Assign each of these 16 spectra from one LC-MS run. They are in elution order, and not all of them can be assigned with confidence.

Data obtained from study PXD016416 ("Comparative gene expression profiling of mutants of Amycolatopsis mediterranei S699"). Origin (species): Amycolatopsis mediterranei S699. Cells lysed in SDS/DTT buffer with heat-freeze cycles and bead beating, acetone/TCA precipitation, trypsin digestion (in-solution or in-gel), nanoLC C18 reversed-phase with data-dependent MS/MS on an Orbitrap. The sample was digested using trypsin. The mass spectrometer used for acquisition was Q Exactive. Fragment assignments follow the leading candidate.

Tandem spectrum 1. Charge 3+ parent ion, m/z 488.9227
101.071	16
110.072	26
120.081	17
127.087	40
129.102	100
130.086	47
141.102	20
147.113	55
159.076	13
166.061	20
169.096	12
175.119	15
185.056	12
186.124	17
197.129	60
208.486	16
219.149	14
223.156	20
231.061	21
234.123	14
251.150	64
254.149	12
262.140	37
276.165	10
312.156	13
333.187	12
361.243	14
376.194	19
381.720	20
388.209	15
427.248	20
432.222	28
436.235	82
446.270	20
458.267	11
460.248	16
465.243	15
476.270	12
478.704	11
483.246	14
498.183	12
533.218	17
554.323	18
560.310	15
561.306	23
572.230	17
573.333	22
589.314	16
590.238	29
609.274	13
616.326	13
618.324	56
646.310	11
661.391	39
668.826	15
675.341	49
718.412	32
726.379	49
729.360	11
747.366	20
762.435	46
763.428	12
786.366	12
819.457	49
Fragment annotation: 129.102 y1-H2O, 147.113 y1, 130.086 y1-NH3, 762.435 y7, 661.391 y6, 590.238 b5, 381.720 y7++, 572.230 b5-H2O, 186.124 b1, 483.246 parent-NH3+++, 361.243 y3, 476.270 y4, 786.366 b7-H2O
Call: (cam)-KDDSSITGKDTLK
Confidence: 50%
Runners-up: KD(cam)DSSITGKDTLK [10%]; K(cam)DDSSITGKDTLK [10%]; KDD(cam)SSITGKDTLK [10%]
These differ only in where the modification sits.

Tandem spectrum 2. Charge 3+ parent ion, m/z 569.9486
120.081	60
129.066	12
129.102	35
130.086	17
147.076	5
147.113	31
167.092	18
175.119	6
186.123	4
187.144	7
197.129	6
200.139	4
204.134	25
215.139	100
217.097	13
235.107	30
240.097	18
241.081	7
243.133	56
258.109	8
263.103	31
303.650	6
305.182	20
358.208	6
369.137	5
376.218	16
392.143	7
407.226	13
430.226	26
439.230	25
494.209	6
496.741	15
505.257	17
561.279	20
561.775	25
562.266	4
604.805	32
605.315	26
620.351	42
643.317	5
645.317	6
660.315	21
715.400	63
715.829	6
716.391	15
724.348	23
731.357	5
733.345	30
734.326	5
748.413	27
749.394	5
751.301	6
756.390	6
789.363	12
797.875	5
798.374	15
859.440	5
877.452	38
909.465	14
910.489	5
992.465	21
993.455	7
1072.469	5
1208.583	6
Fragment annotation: 215.139 a2, 715.400 y7, 243.133 b2, 129.102 y1-H2O, 604.805 y11++, 147.113 y1, 733.345 y13++, 204.134 y2, 724.348 y13-H2O++, 660.315 y12-NH3++, 305.182 y3, 240.097 internal-EQ-H2O, 130.086 y1-NH3, 505.257 y5, 376.218 y4, 909.465 y8, 789.363 y14-NH3++, 258.109 internal-EQ, 993.455 b8, 1208.583 y11, 494.209 internal-GNQH(cam), 358.208 y7++, 797.875 y14++, 1072.469 b9-H2O, 186.123 y2-H2O
Call: LEEQGNQH(cam)PIEATGK
Confidence: 90%
PTMs: carbamidomethylation on H8
Calculated monoisotopic mass: 1706.8224 Da
Precursor mass error: +0.9 ppm
Species: Amycolatopsis mediterranei
Residues the ladder does not order: E3-Q4, G5-Q7, P9-I10

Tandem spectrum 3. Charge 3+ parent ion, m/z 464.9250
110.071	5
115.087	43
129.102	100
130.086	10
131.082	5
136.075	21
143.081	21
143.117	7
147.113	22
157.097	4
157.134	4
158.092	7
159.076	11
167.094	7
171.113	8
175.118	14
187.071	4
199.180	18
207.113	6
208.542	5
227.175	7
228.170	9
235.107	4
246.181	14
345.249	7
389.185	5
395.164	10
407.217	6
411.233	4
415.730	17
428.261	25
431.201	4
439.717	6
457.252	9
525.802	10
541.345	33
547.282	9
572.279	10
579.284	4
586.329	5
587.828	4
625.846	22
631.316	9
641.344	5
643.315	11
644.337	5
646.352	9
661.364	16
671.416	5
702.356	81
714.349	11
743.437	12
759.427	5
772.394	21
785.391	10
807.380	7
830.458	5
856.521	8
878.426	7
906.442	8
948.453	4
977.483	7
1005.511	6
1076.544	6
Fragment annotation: 129.102 y1-H2O, 115.087 a2, 625.846 y11++, 147.113 y1, 143.081 b2, 661.364 y12++, 246.181 y2, 743.437 y7, 130.086 y1-NH3, 395.164 internal-AEH(cam), 525.802 y9++, 228.170 y2-H2O, 856.521 y8, 345.249 y3, 110.071 immonium H
Call: AAAEH(cam)IGNQVVVK
Confidence: 65%
Runners-up: AAAE(cam)HIGNQVVVK [5%]
These differ only in where the modification sits.

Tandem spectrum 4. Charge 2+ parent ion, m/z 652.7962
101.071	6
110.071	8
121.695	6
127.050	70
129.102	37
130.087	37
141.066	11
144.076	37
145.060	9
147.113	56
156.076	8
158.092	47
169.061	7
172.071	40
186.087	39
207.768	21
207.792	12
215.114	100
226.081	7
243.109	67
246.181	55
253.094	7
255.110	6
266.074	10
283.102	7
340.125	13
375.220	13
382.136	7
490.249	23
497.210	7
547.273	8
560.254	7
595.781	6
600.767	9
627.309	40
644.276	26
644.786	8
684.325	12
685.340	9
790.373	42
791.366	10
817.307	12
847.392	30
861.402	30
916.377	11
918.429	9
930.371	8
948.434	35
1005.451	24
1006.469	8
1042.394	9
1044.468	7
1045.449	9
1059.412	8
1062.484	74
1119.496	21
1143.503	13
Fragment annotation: 215.114 a2, 1062.484 y9, 243.109 b2, 147.113 y1, 246.181 y2, 158.092 internal-AN-CO, 790.373 y6, 172.071 b1, 627.309 y5, 186.087 internal-AN, 130.087 y1-NH3, 144.076 a1, 129.102 y1-H2O, 948.434 y8, 861.402 y7, 490.249 y4, 340.125 b3-NH3, 375.220 y3, 1045.449 y9-NH3, 1042.394 b9-NH3, 1059.412 b9, 930.371 b8, 110.071 immonium H, 253.094 internal-HD, 382.136 internal-HDE, 1044.468 y9-H2O, 226.081 b2-NH3, 497.210 b5-H2O
Call: (cam)-NANSAYHDEVK
Confidence: 60%

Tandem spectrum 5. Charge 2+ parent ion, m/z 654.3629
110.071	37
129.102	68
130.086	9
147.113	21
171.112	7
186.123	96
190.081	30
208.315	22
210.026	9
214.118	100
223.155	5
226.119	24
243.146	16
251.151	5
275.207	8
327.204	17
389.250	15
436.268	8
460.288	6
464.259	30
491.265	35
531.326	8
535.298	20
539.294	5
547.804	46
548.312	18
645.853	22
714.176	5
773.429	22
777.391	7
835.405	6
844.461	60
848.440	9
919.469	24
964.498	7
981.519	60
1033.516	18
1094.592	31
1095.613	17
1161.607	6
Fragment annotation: 214.118 b2, 186.123 a2, 129.102 y1-H2O, 844.461 y8, 981.519 y9, 547.804 y10++, 110.071 immonium H, 491.265 y9++, 1094.592 y10, 464.259 b4, 919.469 b9, 645.853 parent-NH3++, 773.429 y7, 147.113 y1, 535.298 b5, 1033.516 b10, 327.204 b3, 243.146 internal-NK, 389.250 y3, 848.440 b8, 130.086 y1-NH3, 531.326 y5, 275.207 y2, 436.268 a4, 964.498 y9-NH3, 777.391 b7, 460.288 y4, 1161.607 b11, 251.151 internal-IH, 539.294 y10-NH3++, 223.155 internal-IH-CO
Call: (cam)-GVIHANQAANKK
Confidence: 70%

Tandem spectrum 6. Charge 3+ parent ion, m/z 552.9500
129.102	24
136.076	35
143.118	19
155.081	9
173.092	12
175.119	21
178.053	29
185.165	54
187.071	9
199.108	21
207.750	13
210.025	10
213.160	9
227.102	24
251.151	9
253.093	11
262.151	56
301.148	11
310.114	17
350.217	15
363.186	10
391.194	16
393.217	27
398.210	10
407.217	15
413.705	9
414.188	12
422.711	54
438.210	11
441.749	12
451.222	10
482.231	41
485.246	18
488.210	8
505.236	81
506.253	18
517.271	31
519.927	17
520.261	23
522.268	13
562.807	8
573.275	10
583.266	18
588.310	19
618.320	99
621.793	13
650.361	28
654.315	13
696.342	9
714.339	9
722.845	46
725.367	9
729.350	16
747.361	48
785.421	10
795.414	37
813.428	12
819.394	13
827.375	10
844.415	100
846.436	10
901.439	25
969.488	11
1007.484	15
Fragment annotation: 844.415 y7, 618.320 y5, 505.236 y4, 262.151 y2, 422.711 y7++, 185.165 a2, 747.361 y6, 722.845 y11++, 482.231 y11+++, 795.414 b6-H2O, 136.076 immonium Y, 650.361 b5, 227.102 internal-PE, 520.261 b8++, 199.108 internal-PE-CO, 175.119 y1, 310.114 internal-HD(cam), 519.927 y12+++, 391.194 y3, 729.350 y6-H2O, 1007.484 y8, 350.217 b3, 407.217 b6++, 654.315 y10++, 522.268 b4, 813.428 b6, 438.210 internal-HD(cam)K, 301.148 y5-NH3++, 398.210 b6-H2O++, 213.160 b2, 413.705 y7-H2O++, 251.151 internal-LH, 488.210 y4-NH3
Call: VLHD(cam)KYPELNESR
Confidence: 70%

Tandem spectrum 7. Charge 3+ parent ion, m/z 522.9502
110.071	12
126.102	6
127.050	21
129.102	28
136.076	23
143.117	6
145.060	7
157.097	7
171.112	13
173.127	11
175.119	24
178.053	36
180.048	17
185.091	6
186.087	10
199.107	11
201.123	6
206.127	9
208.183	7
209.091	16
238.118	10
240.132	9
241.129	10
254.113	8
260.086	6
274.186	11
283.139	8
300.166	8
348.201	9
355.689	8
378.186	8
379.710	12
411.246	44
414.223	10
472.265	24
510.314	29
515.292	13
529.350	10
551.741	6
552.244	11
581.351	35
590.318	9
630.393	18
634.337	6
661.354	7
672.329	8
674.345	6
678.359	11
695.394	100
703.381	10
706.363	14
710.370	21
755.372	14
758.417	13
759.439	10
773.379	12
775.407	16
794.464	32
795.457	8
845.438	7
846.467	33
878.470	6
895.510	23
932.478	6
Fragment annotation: 695.394 y6, 411.246 y3, 581.351 y5, 794.464 y7, 510.314 y4, 175.119 y1, 895.510 y8, 127.050 internal-GS-H2O, 755.372 b7-H2O, 171.112 internal-AV, 110.071 immonium H, 773.379 b7, 274.186 y2, 173.127 internal-SL-CO, 186.087 internal-NA, 206.127 y3++, 348.201 y6++, 672.329 b6, 283.139 b2-NH3, 378.186 b7-H2O++, 300.166 b2, 145.060 internal-GS, 260.086 internal-DGS, 634.337 y12++, 143.117 internal-AV-CO, 201.123 internal-SL
Call: (cam)-NKDGSLTVNAVHVR
Confidence: 60%
Runners-up: NK(cam)DGSLTVNAVHVR [10%]
These differ only in where the modification sits.

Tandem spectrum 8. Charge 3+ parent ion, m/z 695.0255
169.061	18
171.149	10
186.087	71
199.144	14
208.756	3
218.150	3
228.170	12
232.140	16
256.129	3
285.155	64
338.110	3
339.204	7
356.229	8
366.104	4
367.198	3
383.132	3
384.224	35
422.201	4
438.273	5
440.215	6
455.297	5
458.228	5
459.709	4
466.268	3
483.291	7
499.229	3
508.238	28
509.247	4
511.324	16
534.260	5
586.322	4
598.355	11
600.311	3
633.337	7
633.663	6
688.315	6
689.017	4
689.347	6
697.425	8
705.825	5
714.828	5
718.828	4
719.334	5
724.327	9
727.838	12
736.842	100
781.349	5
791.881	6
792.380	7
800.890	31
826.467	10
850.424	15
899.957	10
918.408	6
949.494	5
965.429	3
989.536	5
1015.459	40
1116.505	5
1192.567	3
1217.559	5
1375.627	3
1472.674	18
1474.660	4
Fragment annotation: 736.842 y13++, 186.087 b2, 285.155 b3, 1015.459 y8, 384.224 b4, 800.890 y14++, 508.238 y8++, 1472.674 y13, 169.061 b2-NH3, 232.140 y2, 850.424 y15++, 199.144 internal-VV, 228.170 internal-VK, 727.838 y13-H2O++, 899.957 y16++, 171.149 internal-VV-CO, 724.327 y6, 356.229 a4, 483.291 b5, 792.380 y14-NH3++, 918.408 y7, 688.315 y12++, 791.881 y14-H2O++, 689.347 parent-NH3+++, 1116.505 y9, 1217.559 y10, 949.494 y17++, 455.297 a5, 458.228 internal-PGTTT, 689.017 parent-H2O+++, 459.709 y7++, 499.229 y8-H2O++, 256.129 internal-PGT, 466.268 b5-NH3, 1375.627 y12, 600.311 y16+++, 367.198 b4-NH3
Call: GQVVVKPGTTTPH(cam)TDFEGR
Confidence: 30%
Runners-up: GQVVVKPGTTTPHTD(cam)FEGR [20%]; GQVVVKPGTTTPHTDFE(cam)GR [20%]
These differ only in where the modification sits.

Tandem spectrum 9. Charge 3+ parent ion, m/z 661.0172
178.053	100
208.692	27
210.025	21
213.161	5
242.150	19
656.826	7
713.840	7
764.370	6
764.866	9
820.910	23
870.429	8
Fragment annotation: 820.910 y14++, 242.150 b3, 764.866 y13++ isotope, 656.826 y11++, 713.840 y12++, 764.370 y13++
Call: AGLVLTNPERPINSGEE(cam)K
Confidence: 10%
Runners-up: AGLVLTNPERPINSGE(cam)EK [10%]; AGLVLTNPE(cam)RPINSGEEK [10%]
These differ only in where the modification sits.

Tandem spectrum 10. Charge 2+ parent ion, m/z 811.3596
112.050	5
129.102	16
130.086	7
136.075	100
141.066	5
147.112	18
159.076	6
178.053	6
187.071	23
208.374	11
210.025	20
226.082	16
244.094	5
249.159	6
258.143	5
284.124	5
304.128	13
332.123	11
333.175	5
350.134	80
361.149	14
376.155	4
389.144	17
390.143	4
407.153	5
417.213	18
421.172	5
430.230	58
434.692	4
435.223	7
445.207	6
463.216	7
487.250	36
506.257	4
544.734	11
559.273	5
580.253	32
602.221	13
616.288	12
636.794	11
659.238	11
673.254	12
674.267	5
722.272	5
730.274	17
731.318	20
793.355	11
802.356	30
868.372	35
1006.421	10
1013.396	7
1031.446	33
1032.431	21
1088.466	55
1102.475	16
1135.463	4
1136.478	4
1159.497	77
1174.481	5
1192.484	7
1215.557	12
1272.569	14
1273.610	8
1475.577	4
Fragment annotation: 136.075 immonium Y, 350.134 b3, 1159.497 y10, 430.230 y4, 1088.466 y9, 868.372 y7, 1031.446 y8, 580.253 y10++, 802.356 parent-H2O++, 187.071 b2, 731.318 y6, 147.112 y1, 129.102 y1-H2O, 1272.569 y11, 602.221 internal-YHDE(cam), 616.288 y5, 636.794 y11++, 544.734 y9++, 332.123 b3-H2O, 1006.421 b9, 130.086 y1-NH3, 463.216 b4, 1192.484 b10, 435.223 a4, 445.207 b4-H2O, 159.076 a2, 284.124 internal-E(cam)P, 1174.481 b10-H2O, 333.175 y3, 258.143 y2-H2O, 434.692 y7++
Call: EGYIAGYHDE(cam)PGEK
Confidence: 65%
Runners-up: EGYIAGYHD(cam)EPGEK [5%]
These differ only in where the modification sits.

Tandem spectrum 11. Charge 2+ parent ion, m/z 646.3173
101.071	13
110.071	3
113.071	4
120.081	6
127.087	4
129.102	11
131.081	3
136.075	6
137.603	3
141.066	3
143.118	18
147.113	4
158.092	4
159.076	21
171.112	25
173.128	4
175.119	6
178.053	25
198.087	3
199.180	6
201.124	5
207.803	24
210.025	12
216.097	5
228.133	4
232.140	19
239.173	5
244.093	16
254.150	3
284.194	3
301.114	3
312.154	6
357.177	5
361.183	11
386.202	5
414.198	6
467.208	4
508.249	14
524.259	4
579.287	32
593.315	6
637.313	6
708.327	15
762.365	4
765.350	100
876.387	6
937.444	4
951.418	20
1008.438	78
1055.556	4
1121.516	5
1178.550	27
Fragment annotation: 765.350 y7, 1008.438 y9, 579.287 y5, 1178.550 y11, 171.112 b2, 951.418 y8, 232.140 y2, 143.118 a2, 244.093 internal-GE(cam), 708.327 y6, 508.249 y4, 361.183 y3, 175.119 y1, 120.081 immonium F, 637.313 parent-H2O++, 414.198 internal-GLGE(cam), 216.097 internal-GE(cam)-CO, 1121.516 y10, 357.177 internal-LGE(cam), 158.092 y1-NH3, 467.208 y8-H2O++, 228.133 internal-GLG, 301.114 internal-GE(cam)G, 284.194 b3
Call: IGLGE(cam)GEAFEGR
Confidence: 75%

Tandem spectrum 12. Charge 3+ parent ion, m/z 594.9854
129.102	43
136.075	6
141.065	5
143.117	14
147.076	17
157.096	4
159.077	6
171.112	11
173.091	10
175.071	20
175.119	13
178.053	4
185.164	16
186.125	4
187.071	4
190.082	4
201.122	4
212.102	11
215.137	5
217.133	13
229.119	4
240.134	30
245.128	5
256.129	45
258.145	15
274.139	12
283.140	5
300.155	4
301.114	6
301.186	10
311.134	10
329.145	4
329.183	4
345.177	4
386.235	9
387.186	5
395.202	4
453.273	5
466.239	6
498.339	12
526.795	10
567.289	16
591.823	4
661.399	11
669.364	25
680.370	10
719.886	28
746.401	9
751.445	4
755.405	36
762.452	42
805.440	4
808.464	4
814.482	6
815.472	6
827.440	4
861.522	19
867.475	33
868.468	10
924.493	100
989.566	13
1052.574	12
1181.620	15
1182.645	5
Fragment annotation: no ion series assigned
Call: unknown

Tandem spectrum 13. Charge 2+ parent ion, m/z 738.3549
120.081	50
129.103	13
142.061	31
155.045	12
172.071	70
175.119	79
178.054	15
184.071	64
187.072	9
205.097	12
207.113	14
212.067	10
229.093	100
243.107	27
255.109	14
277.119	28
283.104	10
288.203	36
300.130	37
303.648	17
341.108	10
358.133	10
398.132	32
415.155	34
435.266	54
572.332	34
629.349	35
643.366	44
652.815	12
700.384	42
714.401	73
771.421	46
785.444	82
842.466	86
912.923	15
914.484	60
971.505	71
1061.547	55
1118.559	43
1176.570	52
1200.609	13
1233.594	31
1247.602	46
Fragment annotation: 229.093 b2, 785.444 y7, 175.119 y1, 714.401 y6, 914.484 y8, 1061.547 y9, 435.266 y3, 1176.570 y10, 120.081 immonium F, 1247.602 y11, 643.366 y5, 300.130 b3, 288.203 y2, 415.155 b4, 572.332 y4, 398.132 b4-NH3, 277.119 internal-FE, 283.104 b3-NH3, 212.067 b2-NH3, 187.072 internal-AD
Call: (cam)-GNADFEAAAHFIR
Confidence: 50%
Runners-up: GNAD(cam)FEAAAHFIR [15%]
These differ only in where the modification sits.

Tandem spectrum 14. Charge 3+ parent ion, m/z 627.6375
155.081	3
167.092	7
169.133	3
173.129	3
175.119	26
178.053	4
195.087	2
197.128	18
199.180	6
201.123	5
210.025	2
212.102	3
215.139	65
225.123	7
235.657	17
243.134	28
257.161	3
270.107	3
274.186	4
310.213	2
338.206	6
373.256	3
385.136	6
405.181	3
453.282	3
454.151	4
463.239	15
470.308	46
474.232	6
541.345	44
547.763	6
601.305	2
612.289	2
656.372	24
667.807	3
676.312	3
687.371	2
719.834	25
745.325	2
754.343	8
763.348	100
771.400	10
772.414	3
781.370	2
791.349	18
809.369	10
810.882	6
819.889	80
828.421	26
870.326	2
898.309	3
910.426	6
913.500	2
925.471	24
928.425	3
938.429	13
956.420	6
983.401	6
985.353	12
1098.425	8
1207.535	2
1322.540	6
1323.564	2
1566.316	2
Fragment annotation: 763.348 y14++, 819.889 y15++, 215.139 a2, 470.308 y4, 541.345 y5, 243.134 b2, 175.119 y1, 828.421 y8, 719.834 y13++, 656.372 y6, 925.471 y9, 791.349 b7-H2O, 197.128 internal-PV, 235.657 y4++, 463.239 y9++, 938.429 b8-H2O, 771.400 y7, 809.369 b7, 754.343 y14-H2O++, 225.123 b2-H2O, 338.206 b3-H2O, 385.136 internal-PGDD, 1322.540 b12-H2O, 810.882 y15-H2O++, 201.123 internal-LS, 274.186 y2, 454.151 internal-SSQE(na), 676.312 y12++, 169.133 internal-PV-CO, 173.129 internal-LS-CO, 155.081 internal-PG, 257.161 y2-NH3, 270.107 internal-PGD, 453.282 y4-NH3, 373.256 y3, 667.807 y12-NH3++, 781.370 a7, 612.289 y11++
Call: ELLSSQEFPGDDAPVVR with a sodium ion in place of a proton (+21.982 Da); the site is not settled
Confidence: 90%
Species: Amycolatopsis mediterranei

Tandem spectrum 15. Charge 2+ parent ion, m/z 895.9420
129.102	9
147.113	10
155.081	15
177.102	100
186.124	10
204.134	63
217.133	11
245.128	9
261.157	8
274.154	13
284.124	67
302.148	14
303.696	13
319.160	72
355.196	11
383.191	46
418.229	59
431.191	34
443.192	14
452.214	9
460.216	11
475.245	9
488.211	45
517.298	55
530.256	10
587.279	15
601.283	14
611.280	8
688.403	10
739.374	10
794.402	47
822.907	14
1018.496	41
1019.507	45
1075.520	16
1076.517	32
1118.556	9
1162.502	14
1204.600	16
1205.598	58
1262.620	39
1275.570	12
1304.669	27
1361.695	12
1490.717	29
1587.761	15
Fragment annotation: 177.102 a1, 319.160 y3, 284.124 internal-PGE, 204.134 y2, 418.229 y4, 517.298 y5, 383.191 internal-PGEV, 1019.507 y10 isotope, 488.211 b4, 1018.496 y10, 1204.600 y12, 155.081 internal-PG, 587.279 b5, 1587.761 b15, 302.148 b2, 274.154 a2, 460.216 a4, 186.124 y2-H2O, 147.113 y1, 129.102 y1-H2O
Call: (cam)-FPGEVSVSDEGIVVDGK
Confidence: 40%
Runners-up: FPGE(cam)VSVSDEGIVVDGK [30%]
These differ only in where the modification sits.

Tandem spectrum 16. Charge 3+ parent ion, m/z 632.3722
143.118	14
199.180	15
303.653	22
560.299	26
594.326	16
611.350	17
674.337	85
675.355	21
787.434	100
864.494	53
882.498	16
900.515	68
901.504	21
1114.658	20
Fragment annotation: 787.434 y6, 674.337 y5, 900.515 y7, 864.494 b10-H2O, 560.299 y4, 1114.658 y9, 611.350 b7, 882.498 b10, 594.326 b7-NH3
Call: VGLGGLNVATIILNE(cam)QVK
Confidence: 35%